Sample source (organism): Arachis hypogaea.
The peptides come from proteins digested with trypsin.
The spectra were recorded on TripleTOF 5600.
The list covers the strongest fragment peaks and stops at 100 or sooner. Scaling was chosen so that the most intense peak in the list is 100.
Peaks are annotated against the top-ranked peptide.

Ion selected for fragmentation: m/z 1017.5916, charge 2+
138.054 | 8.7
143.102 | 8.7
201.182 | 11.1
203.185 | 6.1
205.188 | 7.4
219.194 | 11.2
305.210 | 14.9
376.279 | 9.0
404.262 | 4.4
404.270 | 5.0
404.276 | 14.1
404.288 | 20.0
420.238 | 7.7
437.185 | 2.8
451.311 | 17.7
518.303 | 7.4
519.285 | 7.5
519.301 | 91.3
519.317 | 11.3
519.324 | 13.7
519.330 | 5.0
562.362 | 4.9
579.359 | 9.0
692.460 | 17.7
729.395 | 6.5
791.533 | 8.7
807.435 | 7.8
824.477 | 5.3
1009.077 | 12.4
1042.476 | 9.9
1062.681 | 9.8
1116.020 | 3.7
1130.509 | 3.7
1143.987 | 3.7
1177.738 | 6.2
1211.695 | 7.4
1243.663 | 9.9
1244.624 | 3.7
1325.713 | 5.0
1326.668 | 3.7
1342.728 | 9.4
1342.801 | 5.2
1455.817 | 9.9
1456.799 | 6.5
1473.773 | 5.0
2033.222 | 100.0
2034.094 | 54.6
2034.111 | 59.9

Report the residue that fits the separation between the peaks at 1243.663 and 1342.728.
A residue mass of 99.068, that of valine (V), matches the observed gap of 99.065.

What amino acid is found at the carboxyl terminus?
K, that is, lysine.

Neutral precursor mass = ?
With 1.00728 as the proton mass, (m/z − 1.00728) × 2 = 2033.169 Da.

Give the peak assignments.
451.311: y1
692.460: y3
791.533: y4
1062.681: y7
404.276: b1
519.301: b2
1243.663: b9
1342.728: b10
1455.817: b11
807.435: y12-NH3^2
1325.713: b10-NH3
376.279: a1
1009.077: prec-NH3^2
305.210: tag ion

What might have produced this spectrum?
(+304.21)-VDPNQNTGIVIQK(+304.21), probability 0.99

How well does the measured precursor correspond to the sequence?
The m/z should be 1017.5938 in theory, so the error is -2.2 ppm.

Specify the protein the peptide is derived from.
Pectinesterase (Ahy_A02g009573, A0A445EHF2), residues 472 to 484; the same sequence is also encoded elsewhere (other genes: 1).

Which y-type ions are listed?
y1, y3, y4 and y7.